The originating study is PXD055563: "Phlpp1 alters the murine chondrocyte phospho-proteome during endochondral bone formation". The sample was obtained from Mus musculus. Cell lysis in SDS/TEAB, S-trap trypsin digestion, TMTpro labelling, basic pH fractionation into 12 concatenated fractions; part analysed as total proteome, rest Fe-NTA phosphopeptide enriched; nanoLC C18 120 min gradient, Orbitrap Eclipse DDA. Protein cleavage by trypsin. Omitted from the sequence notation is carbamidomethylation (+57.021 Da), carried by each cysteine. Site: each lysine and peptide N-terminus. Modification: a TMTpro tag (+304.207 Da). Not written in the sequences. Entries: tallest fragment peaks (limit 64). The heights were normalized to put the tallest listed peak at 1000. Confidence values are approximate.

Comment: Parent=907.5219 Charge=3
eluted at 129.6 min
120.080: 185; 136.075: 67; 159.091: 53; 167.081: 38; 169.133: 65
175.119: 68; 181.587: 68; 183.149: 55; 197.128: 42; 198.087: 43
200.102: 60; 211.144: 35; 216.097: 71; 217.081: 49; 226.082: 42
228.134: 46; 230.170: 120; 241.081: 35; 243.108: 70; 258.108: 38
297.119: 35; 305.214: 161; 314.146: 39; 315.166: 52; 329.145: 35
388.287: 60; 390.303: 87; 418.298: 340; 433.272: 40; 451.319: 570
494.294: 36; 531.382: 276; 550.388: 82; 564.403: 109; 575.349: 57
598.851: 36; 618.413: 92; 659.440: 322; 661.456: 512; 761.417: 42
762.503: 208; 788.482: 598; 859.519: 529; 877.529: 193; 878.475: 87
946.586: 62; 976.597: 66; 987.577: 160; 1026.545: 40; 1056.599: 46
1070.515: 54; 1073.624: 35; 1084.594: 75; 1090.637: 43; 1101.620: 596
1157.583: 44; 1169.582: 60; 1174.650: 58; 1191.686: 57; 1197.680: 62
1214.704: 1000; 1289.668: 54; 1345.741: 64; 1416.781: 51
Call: ILQEAQNLMALTNVDTPLK
Conf.: 0.99
Lower-ranked matches: none
Molecular formula: C108[13C]14H208N26[15N]4O36S
Calculated mass: 2719.5439 Da
Mass error: -0.0 ppm
Matched intensity: 79%
Backbone bonds with an ion: 18 of 18
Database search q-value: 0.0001
Precursor neutral mass: 2719.544 Da
Identified fragments:
* 1214.704 = b8
* 788.482 = b4
* 1101.620 = b7
* 451.319 = y1
* 859.519 = b5
* 661.456 = y3
* 418.298 = b1
* 659.440 = b3
* 531.382 = b2
* 762.503 = y4
* 877.529 = y5
* 305.214 = whole tag
* 987.577 = b6
* 564.403 = y2
* 390.303 = a1
* 1084.594 = b7-NH3
* 216.097 = int. TN
* 243.108 = int. QN
* 976.597 = y6
* 1345.741 = b9
* 1197.680 = b8-NH3
* 200.102 = int. AQ
* 1191.686 = y8
* 183.149 = int. PL-CO
* 315.166 = int. TNV
* 1416.781 = b10
* 217.081 = int. DT
* 228.134 = int. NL
* 198.087 = int. TN-H2O
* 1090.637 = y7
* 314.146 = int. AQN
* 258.108 = int. QE
* 329.145 = int. QEA
* 1073.624 = y7-NH3
* 211.144 = int. PL